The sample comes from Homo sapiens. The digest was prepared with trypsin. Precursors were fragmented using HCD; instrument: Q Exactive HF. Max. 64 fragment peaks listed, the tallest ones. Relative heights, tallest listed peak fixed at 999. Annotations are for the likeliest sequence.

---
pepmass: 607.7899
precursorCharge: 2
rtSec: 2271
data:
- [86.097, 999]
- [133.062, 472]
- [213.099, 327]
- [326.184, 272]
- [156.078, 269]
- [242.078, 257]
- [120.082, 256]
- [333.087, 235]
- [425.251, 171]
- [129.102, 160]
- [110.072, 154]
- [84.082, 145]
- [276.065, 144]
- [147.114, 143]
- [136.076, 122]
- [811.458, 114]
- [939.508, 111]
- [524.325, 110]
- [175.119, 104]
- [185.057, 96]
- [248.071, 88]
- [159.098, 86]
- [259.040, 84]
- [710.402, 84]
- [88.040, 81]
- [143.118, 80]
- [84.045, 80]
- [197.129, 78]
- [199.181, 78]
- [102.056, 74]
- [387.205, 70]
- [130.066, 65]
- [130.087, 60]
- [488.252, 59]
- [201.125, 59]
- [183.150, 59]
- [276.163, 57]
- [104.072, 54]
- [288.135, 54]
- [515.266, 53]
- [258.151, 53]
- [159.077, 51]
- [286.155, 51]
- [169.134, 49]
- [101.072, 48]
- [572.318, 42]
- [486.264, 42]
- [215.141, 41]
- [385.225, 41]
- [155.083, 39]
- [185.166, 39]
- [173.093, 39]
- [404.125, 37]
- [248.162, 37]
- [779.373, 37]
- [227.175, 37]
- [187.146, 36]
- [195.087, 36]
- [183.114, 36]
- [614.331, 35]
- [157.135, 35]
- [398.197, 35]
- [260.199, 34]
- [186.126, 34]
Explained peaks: y1 = 156.078; y2 = 213.099; y3 = 326.184; y4 = 425.251; y5 = 524.325; y6 = 710.402; y7 = 811.458; y9 = 939.508; b2 = 276.065; b3 = 333.087; b4 = 404.125; y2-H2O = 195.087; a1 = 88.040; a2 = 248.071; AT-H2O internal = 155.083; AT internal = 173.093; WV internal = 286.155; TW internal = 288.135; WVV internal = 385.225; TWV internal = 387.205; immonium L/I = 86.097; immonium H = 110.072
Ranked matches:
1. DC[Carbamidomethyl]GATWVVLGH 0.99
Formula: C53H79N15O16S | Matched intensity: 50% | Cleavages seen: 9 of 10 | Protein's organism: Homo sapiens | Observed mass: 1213.565 Da | Specificity: one end was not made by the enzyme | Residues the ladder does not order: D1-C2